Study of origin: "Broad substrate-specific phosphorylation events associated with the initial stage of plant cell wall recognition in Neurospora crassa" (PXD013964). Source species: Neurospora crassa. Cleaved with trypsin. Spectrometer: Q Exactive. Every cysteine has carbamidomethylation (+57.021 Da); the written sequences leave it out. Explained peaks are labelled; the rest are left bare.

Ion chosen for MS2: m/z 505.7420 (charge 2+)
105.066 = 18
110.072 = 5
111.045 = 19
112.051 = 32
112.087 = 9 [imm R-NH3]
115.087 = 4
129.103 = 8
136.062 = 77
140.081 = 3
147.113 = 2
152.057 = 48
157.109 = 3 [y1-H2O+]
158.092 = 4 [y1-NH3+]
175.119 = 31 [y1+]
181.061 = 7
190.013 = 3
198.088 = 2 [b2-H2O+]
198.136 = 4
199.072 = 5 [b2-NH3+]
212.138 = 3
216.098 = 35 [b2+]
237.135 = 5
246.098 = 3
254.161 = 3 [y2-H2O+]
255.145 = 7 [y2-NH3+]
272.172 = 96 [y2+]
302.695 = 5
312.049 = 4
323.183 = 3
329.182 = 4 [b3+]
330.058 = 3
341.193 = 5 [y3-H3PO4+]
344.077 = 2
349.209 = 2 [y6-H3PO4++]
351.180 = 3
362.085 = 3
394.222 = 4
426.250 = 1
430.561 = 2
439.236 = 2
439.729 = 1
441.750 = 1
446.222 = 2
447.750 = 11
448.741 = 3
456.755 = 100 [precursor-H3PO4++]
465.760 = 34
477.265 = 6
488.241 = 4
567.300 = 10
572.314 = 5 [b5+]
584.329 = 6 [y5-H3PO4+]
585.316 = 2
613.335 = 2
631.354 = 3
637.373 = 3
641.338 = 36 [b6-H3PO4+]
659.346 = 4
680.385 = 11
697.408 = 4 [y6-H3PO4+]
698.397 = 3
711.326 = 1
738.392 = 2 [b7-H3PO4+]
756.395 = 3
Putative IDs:
* SQLSRS[Phospho]PR [99%]
Modified residues: phosphorylation on S6
Calculated monoisotopic mass: 1009.4706 Da
Precursor mass error: -1.1 ppm
Cleavages seen: 5 of 7
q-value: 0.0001
From protein: Ras guanyl-nucleotide exchange factor RasGEF (NCU01782, Q7RYJ8)
Protein's organism: Neurospora crassa
Measured neutral mass: 1009.469 Da
Order taken from the database: S1-Q2, S4-R5